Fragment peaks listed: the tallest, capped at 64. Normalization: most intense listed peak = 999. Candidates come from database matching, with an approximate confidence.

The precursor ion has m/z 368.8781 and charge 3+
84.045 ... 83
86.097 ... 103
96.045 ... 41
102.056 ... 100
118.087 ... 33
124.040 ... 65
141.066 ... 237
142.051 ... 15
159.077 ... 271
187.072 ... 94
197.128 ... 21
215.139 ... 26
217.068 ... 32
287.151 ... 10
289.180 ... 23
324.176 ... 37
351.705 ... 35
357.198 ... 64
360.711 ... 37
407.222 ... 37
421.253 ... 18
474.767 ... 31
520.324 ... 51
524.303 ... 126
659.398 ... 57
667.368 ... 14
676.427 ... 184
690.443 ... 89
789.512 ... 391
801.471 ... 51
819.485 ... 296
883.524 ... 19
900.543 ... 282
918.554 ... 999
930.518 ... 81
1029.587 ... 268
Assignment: GEEIRFRVV
Confidence in the match: 99%
Modified residues: none
Matched intensity: 70%
Bonds covered: 6 of 8
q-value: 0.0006
Precursor neutral mass: 1103.612 Da
Residues the ladder does not order: F6-V8
Annotated peaks:
ion	m/z
y7	918.55
y6	789.51
y7-H2O	900.54
a2	159.08
y8-H2O	1029.59
y5	676.43
y8^2	524.30
Imm-L/I	86.10
Imm-E	102.06
b2	187.07
Imm-E-H2O	84.05
y5-NH3	659.40
y4	520.32
y1	118.09

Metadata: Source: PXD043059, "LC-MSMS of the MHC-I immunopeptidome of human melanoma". The analysed material came from Homo sapiens. Tissue or cell lysis in CHAPS buffer, MHC I immunoprecipitation with W6/32 antibody beads, acid elution, C18 stage-tip peptide isolation; nanoLC-MS/MS on Orbitrap (Q Exactive HF / HF-X), positive mode, data-dependent acquisition. Recorded for this sample: extract: MHC class I immunoprecipitated peptides. The peptides under study were measured in the absence of a protease digestion step.